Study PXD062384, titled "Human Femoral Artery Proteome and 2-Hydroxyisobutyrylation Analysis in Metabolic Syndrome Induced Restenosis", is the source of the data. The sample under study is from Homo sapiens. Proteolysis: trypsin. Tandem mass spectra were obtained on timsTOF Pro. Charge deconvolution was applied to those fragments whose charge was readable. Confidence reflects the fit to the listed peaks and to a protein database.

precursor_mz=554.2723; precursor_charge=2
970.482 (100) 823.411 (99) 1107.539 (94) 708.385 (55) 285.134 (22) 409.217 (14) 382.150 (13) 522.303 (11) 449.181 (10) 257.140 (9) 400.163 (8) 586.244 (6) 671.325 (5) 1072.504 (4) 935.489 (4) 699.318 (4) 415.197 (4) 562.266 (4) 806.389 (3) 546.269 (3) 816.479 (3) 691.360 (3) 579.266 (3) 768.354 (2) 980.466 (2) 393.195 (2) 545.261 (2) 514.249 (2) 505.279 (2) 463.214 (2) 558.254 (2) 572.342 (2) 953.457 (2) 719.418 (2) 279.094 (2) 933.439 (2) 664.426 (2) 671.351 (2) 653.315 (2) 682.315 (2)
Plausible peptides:
#1 HFDWLYAR, 0.99
Modified residues: none
Elemental formula: C54H70N14O12
Calculated monoisotopic mass: 1106.5298 Da
Explained intensity: 90%
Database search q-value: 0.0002
Observed mass: 1106.530 Da
Residues whose order the peaks leave open: Y6-A7
Fragment ions:
y3: 409.22
y4: 522.30
y5: 708.39
y6: 823.41
y7: 970.48
b2: 285.13
b3: 400.16
b4: 586.24
b5: 699.32
b7: 933.44
y4-NH3: 505.28
y5-NH3: 691.36
y6-NH3: 806.39
y7-NH3: 953.46
b3-H2O: 382.15
a2: 257.14
prec-H2O++: 545.26
prec: 1107.54
internal DWL: 415.20
internal FDW: 449.18
internal FDWL: 562.27